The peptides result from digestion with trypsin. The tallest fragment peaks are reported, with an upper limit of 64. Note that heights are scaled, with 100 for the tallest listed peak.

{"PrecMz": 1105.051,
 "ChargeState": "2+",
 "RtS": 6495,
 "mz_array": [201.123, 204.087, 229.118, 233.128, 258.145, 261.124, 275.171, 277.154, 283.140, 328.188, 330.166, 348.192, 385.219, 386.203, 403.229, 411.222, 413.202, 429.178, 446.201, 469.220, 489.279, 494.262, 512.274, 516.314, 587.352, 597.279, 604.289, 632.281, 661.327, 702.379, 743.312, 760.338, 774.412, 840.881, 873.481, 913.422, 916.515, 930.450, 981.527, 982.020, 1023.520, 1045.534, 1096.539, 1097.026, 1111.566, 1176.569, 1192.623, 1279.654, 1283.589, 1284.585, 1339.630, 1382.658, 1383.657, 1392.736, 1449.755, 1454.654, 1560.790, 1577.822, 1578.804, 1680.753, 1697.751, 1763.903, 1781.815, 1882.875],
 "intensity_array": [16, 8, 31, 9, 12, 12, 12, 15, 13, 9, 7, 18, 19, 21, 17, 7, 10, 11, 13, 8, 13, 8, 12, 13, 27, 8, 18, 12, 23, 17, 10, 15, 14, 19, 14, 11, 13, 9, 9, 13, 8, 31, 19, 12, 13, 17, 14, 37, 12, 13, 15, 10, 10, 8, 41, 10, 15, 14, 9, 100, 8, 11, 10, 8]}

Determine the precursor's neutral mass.
Mass (neutral) 2208.087 Da, computed as (m/z − 1.00728) × 2.

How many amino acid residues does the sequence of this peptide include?
Its length is 19 residues.

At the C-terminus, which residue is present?
K = lysine.

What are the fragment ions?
{"y2 +QK": 275.171, "y3 +Q": 403.229, "y4 +I": 516.314, "y5 +A": 587.352, "y6 +D": 702.379, "y8 +TL": 916.515, "y10 +FE": 1192.623, "y11 +S": 1279.654, "y12 +L": 1392.736, "y13 +G": 1449.755, "y14 +Q": 1577.822, "y15 +W": 1763.903, "y18²⁺ +PAN": 1023.520, "b2 +YP": 261.124, "b4 +AN": 446.201, "b5 +W": 632.281, "b6 +Q": 760.338, "b8 +GL": 930.450, "y2-NH3": 258.145, "y3-H2O": 385.219, "y3-NH3": 386.203, "y14-NH3": 1560.790, "b4-NH3": 429.178, "b6-NH3": 743.312, "b8-NH3": 913.422, "a2": 233.128, "a5": 604.289, "p-NH3²⁺": 1096.539, "int(LS)": 201.123, "int(LD)": 229.118, "int(PAN)": 283.140, "int(TLD)": 330.166, "int(LSF)": 348.192, "int(PANW)": 469.220, "int(PANWQ)": 597.279}

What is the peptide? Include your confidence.
YPANWQGLSFETLDAIQQK 99%

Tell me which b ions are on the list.
b2, b4, b5, b6 and b8.

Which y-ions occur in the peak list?
y2, y3, y4, y5, y6, y8, y10, y11, y12, y13, y14, y15 and y18.

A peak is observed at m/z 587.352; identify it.
The ion observed at m/z 587.352 is y5. It represents the last 5 residues (AIQQK), charge 1+.